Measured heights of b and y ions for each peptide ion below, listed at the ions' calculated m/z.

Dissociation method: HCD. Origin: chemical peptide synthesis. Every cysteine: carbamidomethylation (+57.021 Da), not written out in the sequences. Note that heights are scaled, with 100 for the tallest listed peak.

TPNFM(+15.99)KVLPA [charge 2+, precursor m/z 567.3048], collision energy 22
(187.108 | 100) y2
(199.108 | 4) b2
(300.192 | 9) y3
(313.151 | 1) b3
(417.713 | 2) b7++
(468.255 | 4) y8++
(474.255 | 12) b8++
(516.781 | 12) y9++
(522.781 | 10) b9++
(527.355 | 1) y5
(607.254 | 1) b5
(674.391 | 2) y6
(735.349 | 2) b6
(821.459 | 2) y7
(834.418 | 11) b7
(935.502 | 5) y8
(947.502 | 97) b8

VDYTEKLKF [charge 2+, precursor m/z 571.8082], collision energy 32
(166.086 | 100) y1
(215.103 | 40) b2
(294.181 | 22) y2
(378.166 | 7) b3
(383.229 | 4) y6++
(407.265 | 8) y3
(464.761 | 27) y7++
(522.274 | 25) y8++
(535.360 | 16) y4
(664.403 | 20) y5
(765.451 | 39) y6
(849.435 | 12) b7
(928.514 | 41) y7
(1043.541 | 39) y8

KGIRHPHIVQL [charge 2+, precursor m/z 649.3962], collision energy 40
(132.102 | 3) y1
(260.160 | 6) y2
(296.688 | 1) b5++
(299.208 | 2) b3
(345.214 | 5) b6++
(359.229 | 3) y3
(413.743 | 100) b7++
(455.309 | 14) b4
(470.285 | 38) b8++
(519.820 | 13) b9++
(583.849 | 4) b10++
(592.368 | 23) b5
(689.421 | 4) b6
(706.425 | 3) y6
(826.479 | 21) b7
(939.564 | 6) b8
(1038.632 | 2) b9

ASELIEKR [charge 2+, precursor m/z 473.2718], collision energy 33
(159.076 | 24) b2
(175.119 | 38) y1
(273.174 | 5) y4++
(288.119 | 25) b3
(303.214 | 54) y2
(329.716 | 20) y5++
(394.237 | 12) y6++
(401.203 | 11) b4
(432.257 | 60) y3
(437.753 | 41) y7++
(514.287 | 1) b5
(545.341 | 100) y4
(658.425 | 83) y5
(787.467 | 46) y6
(874.499 | 16) y7

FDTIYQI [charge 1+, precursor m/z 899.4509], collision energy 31
(260.160 | 18) y2
(263.103 | 41) b2
(364.150 | 100) b3
(423.224 | 17) y3
(477.234 | 16) b4
(640.298 | 5) b5

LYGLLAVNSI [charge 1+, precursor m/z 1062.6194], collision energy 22
(333.177 | 7) y3
(334.176 | 7) b3
(432.245 | 5) y4
(447.260 | 25) b4
(503.282 | 23) y5
(560.344 | 28) b5
(616.366 | 19) y6
(631.381 | 75) b6
(729.451 | 4) y7
(730.450 | 100) b7
(786.472 | 13) y8
(844.493 | 25) b8
(931.525 | 25) b9
(949.535 | 3) y9

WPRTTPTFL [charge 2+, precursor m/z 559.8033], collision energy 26
(132.102 | 24) y1
(279.170 | 60) y2
(370.198 | 3) b6++
(420.722 | 19) b7++
(440.240 | 2) b3
(466.764 | 1) y8++
(477.271 | 17) y4
(494.256 | 29) b8++
(642.336 | 26) b5
(835.467 | 4) y7
(840.436 | 100) b7
(932.520 | 19) y8
(987.505 | 45) b8

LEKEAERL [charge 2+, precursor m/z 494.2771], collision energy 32
(132.102 | 6) y1
(243.134 | 22) b2
(288.203 | 6) y2
(373.214 | 48) y6++
(417.246 | 7) y3
(428.730 | 31) b7++
(437.735 | 37) y7++
(488.283 | 48) y4
(500.271 | 8) b4
(617.325 | 99) y5
(745.420 | 100) y6
(874.463 | 32) y7

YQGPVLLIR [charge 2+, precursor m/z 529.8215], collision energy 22
(175.119 | 4) y1
(288.203 | 4) y2
(292.129 | 90) b2
(349.151 | 11) b3
(355.750 | 2) y6++
(384.261 | 3) y7++
(401.287 | 5) y3
(448.290 | 9) y8++
(514.371 | 4) y4
(710.492 | 11) y6
(767.514 | 100) y7
(895.572 | 2) y8

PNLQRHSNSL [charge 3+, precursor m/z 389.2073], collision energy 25
(110.071 | 4) imm(H)
(132.102 | 35) y1
(212.103 | 15) b2
(219.134 | 19) y2
(373.706 | 13) b6++
(417.222 | 16) b7++
(421.217 | 3) y7++
(474.244 | 82) b8++
(477.759 | 11) y8++
(517.760 | 100) b9++
(534.781 | 33) y9++
(609.347 | 4) b5
(746.406 | 4) b6
(841.427 | 4) y7

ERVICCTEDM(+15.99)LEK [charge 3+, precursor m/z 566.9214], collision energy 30
(147.113 | 34) y1
(276.155 | 11) y2
(286.151 | 8) b2
(329.671 | 20) b5++
(385.219 | 22) b3
(389.239 | 8) y3
(441.200 | 4) y7++
(498.303 | 100) b4
(536.275 | 14) y4
(601.230 | 9) y9++
(651.302 | 57) y5
(658.334 | 59) b5
(780.344 | 67) y6
(818.365 | 24) b6
(881.392 | 51) y7
(919.412 | 9) b7
(1041.423 | 22) y8
(1163.482 | 2) b9

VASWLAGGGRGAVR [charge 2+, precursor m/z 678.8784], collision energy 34
(171.113 | 30) b2
(175.119 | 100) y1
(258.145 | 31) b3
(274.187 | 5) y2
(336.699 | 3) y7++
(345.224 | 3) y3
(365.209 | 7) y8++
(400.728 | 10) y9++
(402.246 | 18) y4
(444.224 | 12) b4
(457.270 | 12) y10++
(542.288 | 2) b12++
(550.310 | 26) y11++
(557.308 | 7) b5
(593.826 | 40) y12++
(628.345 | 3) b6
(629.344 | 34) y13++
(672.390 | 4) y7
(729.411 | 19) y8
(800.449 | 32) y9
(913.533 | 16) y10
(955.511 | 7) b10
(1012.532 | 2) b11
(1083.569 | 10) b12
(1099.612 | 3) y11
(1182.638 | 22) b13
(1186.644 | 5) y12

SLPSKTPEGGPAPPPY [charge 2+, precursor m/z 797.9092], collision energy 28
(201.123 | 3) b2
(279.134 | 17) y2
(298.176 | 2) b3
(376.187 | 45) y3
(473.239 | 100) y4
(614.351 | 8) b6
(641.329 | 2) y6
(658.846 | 2) b14++
(697.851 | 34) y14++
(698.351 | 16) y7
(754.393 | 2) y15++
(755.372 | 1) y8
(840.446 | 1) b8
(954.489 | 2) b10
(981.468 | 6) y10
(1082.515 | 2) y11
(1122.579 | 28) b12
(1219.632 | 5) b13
(1394.695 | 5) y14

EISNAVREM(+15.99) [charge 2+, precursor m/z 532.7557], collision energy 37
(166.053 | 22) y1
(243.134 | 28) b2
(295.096 | 8) y2
(330.166 | 3) b3
(451.197 | 100) y3
(515.246 | 5) b5
(550.265 | 83) y4
(621.302 | 69) y5
(735.345 | 32) y6
(822.377 | 97) y7